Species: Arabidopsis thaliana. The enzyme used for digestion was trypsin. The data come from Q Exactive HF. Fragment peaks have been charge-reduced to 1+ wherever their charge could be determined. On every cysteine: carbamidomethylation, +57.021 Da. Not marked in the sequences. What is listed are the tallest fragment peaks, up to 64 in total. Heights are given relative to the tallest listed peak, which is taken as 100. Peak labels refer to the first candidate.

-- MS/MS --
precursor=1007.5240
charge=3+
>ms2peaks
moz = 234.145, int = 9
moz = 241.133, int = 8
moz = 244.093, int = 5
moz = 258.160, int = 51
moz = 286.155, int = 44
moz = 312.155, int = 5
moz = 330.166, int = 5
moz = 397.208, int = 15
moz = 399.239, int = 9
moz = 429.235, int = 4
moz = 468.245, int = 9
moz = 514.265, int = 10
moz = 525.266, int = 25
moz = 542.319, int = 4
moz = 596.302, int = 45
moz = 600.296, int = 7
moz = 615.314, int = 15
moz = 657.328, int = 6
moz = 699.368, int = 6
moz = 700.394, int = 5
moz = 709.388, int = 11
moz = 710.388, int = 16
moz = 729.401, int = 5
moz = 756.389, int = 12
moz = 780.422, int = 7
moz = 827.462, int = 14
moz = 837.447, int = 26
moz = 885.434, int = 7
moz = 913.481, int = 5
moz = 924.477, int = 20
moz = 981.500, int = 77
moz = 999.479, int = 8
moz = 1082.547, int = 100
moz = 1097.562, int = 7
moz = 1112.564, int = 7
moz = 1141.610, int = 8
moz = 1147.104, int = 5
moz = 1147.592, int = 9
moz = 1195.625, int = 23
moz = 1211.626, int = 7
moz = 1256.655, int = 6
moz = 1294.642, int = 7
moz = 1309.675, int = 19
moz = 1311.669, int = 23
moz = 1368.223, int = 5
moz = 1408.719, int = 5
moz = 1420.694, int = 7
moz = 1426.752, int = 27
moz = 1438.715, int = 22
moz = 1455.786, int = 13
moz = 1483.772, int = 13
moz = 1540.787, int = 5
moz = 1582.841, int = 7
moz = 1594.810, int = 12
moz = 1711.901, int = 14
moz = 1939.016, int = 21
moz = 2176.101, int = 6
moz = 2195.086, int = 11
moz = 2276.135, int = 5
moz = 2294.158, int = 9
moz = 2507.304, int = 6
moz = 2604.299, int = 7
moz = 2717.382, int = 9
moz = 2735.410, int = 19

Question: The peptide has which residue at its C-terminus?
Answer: Lysine, K.

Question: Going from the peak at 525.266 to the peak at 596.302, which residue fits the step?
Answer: The spacing comes out at 71.036. That corresponds to alanine (A), residue mass 71.037.

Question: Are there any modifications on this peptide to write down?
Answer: The answer is no.

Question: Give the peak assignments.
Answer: 234.15 = y(2) +SK | 397.21 = y(3) +Y | 468.25 = y(4) +A | 525.27 = y(5) +G | 596.30 = y(6) +A | 709.39 = y(7) +I | 780.42 = y(8) +A | 837.45 = y(9) +G | 924.48 = y(10) +S | 981.50 = y(11) +G | 1082.55 = y(12) +T | 1195.63 = y(13) +L | 1309.68 = y(14) +N | 1438.72 = y(15) +E | 1594.81 = y(17) +GV | 1097.56 = y(23) 2+ | 1147.10 = y(24) 2+ +V | 2507.30 = y(26) +TI | 1311.67 = y(27) 2+ +D | 2735.41 = y(28) +I | 1368.22 = y(28) 2+ | 286.16 = b(2) +WV | 399.24 = b(3) +I | 514.27 = b(4) +D | 615.31 = b(5) +T | 827.46 = b(7) +IV | 1141.61 = b(10) +GKE | 1256.66 = b(11) +D | 1426.75 = b(13) +GI | 1483.77 = b(14) +G | 1582.84 = b(15) +V | 1711.90 = b(16) +E | 913.48 = b(17) 2+ +N | 1939.02 = b(18) +L | 1420.69 = y(15)-H2O | 2176.10 = y(23)-H2O | 2276.14 = y(24)-NH3 | 2604.30 = y(27)-H2O | 2717.38 = y(28)-H2O | 710.39 = b(6)-H2O | 1112.56 = b(22)-NH3 2+ | 2294.16 = b(23)-H2O | 1147.59 = b(23)-H2O 2+ | 258.16 = a(2) | 1455.79 = a(14) | 244.09 = int(EN) | 312.16 = int(IDT-H2O) | 330.17 = int(IDT) | 429.24 = int(VIDT)

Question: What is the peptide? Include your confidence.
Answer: {"WVIDTIVGKEDGIGVENLTGSGAIAGAYSK": "99%"}